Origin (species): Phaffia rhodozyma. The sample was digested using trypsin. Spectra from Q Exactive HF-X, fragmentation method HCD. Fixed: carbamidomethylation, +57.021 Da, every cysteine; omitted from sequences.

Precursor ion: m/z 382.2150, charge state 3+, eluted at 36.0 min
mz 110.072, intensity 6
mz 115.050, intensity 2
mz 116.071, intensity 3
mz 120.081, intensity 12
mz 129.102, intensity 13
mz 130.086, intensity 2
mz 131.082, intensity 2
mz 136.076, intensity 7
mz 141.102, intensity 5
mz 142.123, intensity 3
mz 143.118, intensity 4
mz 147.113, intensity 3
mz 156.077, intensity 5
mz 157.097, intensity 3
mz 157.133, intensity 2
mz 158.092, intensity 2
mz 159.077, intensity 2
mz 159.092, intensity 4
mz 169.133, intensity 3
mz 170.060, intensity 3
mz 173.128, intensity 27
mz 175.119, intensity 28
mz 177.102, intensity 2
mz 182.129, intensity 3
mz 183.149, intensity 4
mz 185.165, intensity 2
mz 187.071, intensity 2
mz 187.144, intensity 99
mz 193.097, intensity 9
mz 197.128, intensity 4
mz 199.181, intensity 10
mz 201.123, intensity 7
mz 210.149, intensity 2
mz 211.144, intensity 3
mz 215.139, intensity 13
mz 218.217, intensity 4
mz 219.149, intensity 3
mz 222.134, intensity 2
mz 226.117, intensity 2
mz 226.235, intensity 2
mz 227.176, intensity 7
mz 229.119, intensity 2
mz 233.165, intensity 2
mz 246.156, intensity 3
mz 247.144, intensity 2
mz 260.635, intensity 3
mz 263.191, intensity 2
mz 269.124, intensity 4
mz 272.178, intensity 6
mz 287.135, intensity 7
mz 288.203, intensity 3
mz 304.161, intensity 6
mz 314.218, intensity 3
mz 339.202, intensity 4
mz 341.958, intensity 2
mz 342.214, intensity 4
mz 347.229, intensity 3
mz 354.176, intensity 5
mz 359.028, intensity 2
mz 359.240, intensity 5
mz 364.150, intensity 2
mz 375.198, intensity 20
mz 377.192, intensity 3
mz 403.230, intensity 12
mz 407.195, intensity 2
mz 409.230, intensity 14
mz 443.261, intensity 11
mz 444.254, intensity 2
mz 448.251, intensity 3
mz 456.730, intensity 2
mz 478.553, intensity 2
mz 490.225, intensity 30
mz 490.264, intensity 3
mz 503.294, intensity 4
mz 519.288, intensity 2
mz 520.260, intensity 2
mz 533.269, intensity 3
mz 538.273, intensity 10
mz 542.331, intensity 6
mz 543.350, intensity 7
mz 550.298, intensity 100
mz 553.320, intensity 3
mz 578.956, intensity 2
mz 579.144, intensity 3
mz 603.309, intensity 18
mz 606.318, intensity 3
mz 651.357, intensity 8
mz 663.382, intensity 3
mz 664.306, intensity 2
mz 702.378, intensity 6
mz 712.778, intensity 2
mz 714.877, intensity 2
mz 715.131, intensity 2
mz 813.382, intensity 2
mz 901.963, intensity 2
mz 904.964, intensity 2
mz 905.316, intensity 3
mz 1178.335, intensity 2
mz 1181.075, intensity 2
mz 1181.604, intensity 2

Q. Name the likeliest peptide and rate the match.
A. SLK(gg)VLDAER (99%)

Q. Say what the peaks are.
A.
- 175.119: y(1)
- 304.161: y(2)
- 375.198: y(3)
- 490.225: y(4)
- 603.309: y(5)
- 702.378: y(6)
- 201.123: b(2)
- 443.261: b(3)
- 222.134: b(3)++
- 542.331: b(4)
- 158.092: y(1)-NH3
- 287.135: y(2)-NH3
- 173.128: a(2)